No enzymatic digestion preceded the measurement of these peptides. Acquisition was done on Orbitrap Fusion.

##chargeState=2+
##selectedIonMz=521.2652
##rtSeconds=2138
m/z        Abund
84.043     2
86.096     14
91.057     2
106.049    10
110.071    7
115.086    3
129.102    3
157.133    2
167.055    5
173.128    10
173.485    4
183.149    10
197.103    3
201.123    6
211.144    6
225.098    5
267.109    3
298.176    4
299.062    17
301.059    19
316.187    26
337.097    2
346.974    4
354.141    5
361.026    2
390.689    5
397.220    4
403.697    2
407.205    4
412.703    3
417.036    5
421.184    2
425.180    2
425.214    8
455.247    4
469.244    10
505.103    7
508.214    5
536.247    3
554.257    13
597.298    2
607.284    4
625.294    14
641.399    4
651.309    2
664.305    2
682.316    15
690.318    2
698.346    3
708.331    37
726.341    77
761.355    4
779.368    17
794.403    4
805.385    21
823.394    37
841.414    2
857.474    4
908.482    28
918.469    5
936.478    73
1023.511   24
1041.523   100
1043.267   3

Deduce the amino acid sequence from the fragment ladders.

Neutral mass 1040.516 Da (precursor m/z 521.2652, 2+).

The b ladder begins at 1.007 (a proton) and is read from the N-terminus:
b2 201.123: +200.116 = possibly L/I + S, or T + V (order not shown)
b4 425.214: +224.091 = possibly H + S (order not shown)
b5 554.257: +129.043 = E
b6 625.294: +71.037 = A
b7 726.341: +101.047 = T
b8 823.394: +97.053 = P
b9 936.478: +113.084 = L/I
Remainder from the last b ion to MH+ minus water: 87.03 = S

Combined: (200.116 Da)(224.091 Da)EATPLS. These steps give only the mass of each gap. Each L may be isoleucine.

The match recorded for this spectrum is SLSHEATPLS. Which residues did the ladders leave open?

200.116: SL, 200.116 by calculation
224.091: SH, 224.091 by calculation
Its calculated mass is 1040.514 Da, and the precursor gives 1040.516.

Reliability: almost certain, 99%
Marked peaks:
ion	m/z
imm E-H2O	84.04
imm L/I	86.10
y1	106.05
imm H	110.07
a2	173.13
internal PL-CO	183.15
internal SH-CO	197.10
b2	201.12
internal PL	211.14
internal SH	225.10
internal HE	267.11
y3-H2O	298.18
y3	316.19
internal SHE	354.14
a4	397.22
b4-H2O	407.21
internal SHEA	425.18
b4	425.21
b5-H2O	536.25
b5	554.26
a6	597.30
b6-H2O	607.28
b6	625.29
a7	698.35
b7-H2O	708.33
b7	726.34
b8-H2O	805.39
b8	823.39
a9	908.48
b9-H2O	918.47
b9	936.48
precursor	1041.52